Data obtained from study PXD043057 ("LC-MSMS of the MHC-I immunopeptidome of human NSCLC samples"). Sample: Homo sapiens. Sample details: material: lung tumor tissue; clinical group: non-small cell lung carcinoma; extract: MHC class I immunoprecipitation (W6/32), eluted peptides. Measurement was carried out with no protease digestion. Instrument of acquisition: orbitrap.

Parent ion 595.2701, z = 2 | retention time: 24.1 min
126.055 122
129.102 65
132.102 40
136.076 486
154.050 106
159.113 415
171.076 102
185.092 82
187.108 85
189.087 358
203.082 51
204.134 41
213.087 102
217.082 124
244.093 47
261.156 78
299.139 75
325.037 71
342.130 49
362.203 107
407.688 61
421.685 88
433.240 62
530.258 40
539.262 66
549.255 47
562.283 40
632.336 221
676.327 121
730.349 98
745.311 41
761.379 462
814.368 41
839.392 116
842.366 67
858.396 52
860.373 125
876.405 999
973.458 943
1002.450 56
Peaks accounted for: 132.102 (y(1)), 632.336 (y(5)), 761.379 (y(6)), 876.405 (y(7)), 973.458 (y(8)), 217.082 (b(2)), 842.366 (b(7)), 421.685 (b(7) 2+), 858.396 (y(7)-H2O), 189.087 (a(2)), 814.368 (a(7)), 185.092 (internal-PD-CO), 213.087 (internal-PD), 342.130 (internal-EPD)
Top candidate: SEPDEQRSEL
Assignment confidence: high, 99%
Chemical formula: C47H76N14O22 | Monoisotopic mass: 1188.5259 Da | Precursor mass error: -0.2 ppm | Explained intensity: 57% | Backbone bonds with an ion: 6 of 9 | Species: Homo sapiens | Measured neutral mass: 1188.526 Da
Probably mixed in: SVYYNEATGGK, 2+, precursor 594.78. Ions: 187.108 (b(2)), 204.134 (y(2)), 261.156 (y(3)), 362.203 (y(4)), 433.240 (y(5)), 562.283 (y(6)), 676.327 (y(7)), 839.392 (y(8)), 1002.450 (y(9))